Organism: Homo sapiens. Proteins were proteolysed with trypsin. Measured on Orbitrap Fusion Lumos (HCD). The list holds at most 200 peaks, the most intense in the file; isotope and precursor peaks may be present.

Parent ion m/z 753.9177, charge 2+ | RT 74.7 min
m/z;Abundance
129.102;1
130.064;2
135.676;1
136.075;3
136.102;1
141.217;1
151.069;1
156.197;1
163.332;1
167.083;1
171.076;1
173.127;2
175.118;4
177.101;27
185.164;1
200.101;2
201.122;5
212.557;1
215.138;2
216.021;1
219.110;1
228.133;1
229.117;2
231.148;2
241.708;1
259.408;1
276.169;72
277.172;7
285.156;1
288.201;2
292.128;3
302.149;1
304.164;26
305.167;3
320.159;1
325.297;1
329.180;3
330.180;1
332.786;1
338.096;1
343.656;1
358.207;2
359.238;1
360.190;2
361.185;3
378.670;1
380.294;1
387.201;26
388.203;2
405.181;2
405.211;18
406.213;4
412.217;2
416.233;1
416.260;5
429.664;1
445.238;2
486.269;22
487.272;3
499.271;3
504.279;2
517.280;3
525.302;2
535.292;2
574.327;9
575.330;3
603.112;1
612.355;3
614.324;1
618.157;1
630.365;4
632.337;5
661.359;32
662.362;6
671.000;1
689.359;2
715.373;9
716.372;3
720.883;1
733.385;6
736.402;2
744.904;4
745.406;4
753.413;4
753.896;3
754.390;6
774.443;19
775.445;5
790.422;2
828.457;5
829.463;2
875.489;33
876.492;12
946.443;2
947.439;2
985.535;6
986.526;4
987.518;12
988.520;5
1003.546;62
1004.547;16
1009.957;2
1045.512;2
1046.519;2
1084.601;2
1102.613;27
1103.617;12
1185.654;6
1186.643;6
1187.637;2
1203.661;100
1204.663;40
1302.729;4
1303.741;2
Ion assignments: 1203.661 y12, 276.169 a2, 1003.546 y10, 1204.663 y12 M+1, 875.489 y9, 661.359 y7, 177.101 a1, 1102.613 y11, 387.201 b3-H2O, 304.164 b2, 486.269 b4-H2O, 774.443 y8, 405.211 b3, 1004.547 y10 M+1, 1103.617 y11 M+1, 876.492 y9 M+1, 574.327 y6, 715.373 b6-H2O, 277.172 a2 M+1, 985.535 y10-H2O, 1186.643 y12-NH3, 733.385 b6, 1185.654 y12-H2O, 662.362 y7 M+1, 632.337 b5, 775.445 y8 M+1, 828.457 b7-H2O, 201.122 int(VT), 416.260 y4, 745.406 p-NH3++, 986.526 y10-NH3, 1302.729 y13, 406.213 b3 M+1, 175.118 y1, 744.904 p-H2O++, 487.272 b4-H2O M+1, 716.372 b6-H2O M+1, 305.167 b2 M+1, 329.180 int(TVQ), 575.330 y6 M+1, 388.203 b3-H2O M+1, 504.279 b4, 173.127 int(VT-CO), 288.201 y2, 1084.601 y11-H2O, 1187.637 y12-NH3 M+1, 1303.741 y13 M+1, 829.463 b7-H2O M+1, 215.138 int(TI), 359.238 y3, 614.324 b5-H2O, 228.133 int(VQ)
Interpretation: [Carbamidomethyl]-FVTVQTISGTGALR, probability 0.75; something unlisted, probability 0.25